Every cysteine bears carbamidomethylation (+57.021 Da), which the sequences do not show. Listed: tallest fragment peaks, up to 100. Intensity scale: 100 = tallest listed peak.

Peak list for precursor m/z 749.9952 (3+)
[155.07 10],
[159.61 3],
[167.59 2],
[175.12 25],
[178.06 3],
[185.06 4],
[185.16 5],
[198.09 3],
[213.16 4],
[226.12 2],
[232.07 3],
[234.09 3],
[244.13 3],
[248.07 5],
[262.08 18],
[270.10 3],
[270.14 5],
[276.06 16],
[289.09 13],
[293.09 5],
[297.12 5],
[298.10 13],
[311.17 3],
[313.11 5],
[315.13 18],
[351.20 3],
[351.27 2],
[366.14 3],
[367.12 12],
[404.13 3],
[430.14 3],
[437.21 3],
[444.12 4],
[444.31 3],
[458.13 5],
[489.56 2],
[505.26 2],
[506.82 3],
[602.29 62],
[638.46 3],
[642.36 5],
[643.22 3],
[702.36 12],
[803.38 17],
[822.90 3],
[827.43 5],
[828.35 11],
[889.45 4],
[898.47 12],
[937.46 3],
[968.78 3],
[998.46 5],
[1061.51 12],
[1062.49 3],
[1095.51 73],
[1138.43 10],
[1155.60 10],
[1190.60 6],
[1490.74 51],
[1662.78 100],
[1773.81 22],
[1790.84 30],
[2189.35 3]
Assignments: y1 +R = 175.12, y5 = 602.29, y7²⁺ +RD = 437.21, y10 +FAV = 1190.60, y13²⁺ +GGV = 702.36, y14 +S = 1490.74, y15²⁺ +D = 803.38, y16 +G = 1662.78, y17 +Q = 1790.84, b3 +[-17.0265]-QDA = 298.10, b4 +C = 458.13, b6 +QG = 643.22, y17-NH3 = 1773.81, a3 = 270.10, a4 = 430.14, internal AC = 232.07, internal CQ = 289.09
Best hit: [-17.0265]-QDACQGDSGGVFAVRDPNTDR (prob. 0.99)
Elemental formula: C90H138N30O36S
Error: +1.2 ppm
Bond coverage: 10 of 20
From protein: Complement C1r subcomponent (C1R, P00736)
Observed mass: 2246.964 Da

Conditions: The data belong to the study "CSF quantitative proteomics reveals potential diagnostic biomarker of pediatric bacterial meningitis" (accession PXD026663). organism=Homo sapiens. Proteins were digested with trypsin. Note that the instrument was Q Exactive. Peaks come from MaxQuant's processed lists, in which most multiply charged fragments are given as 1+.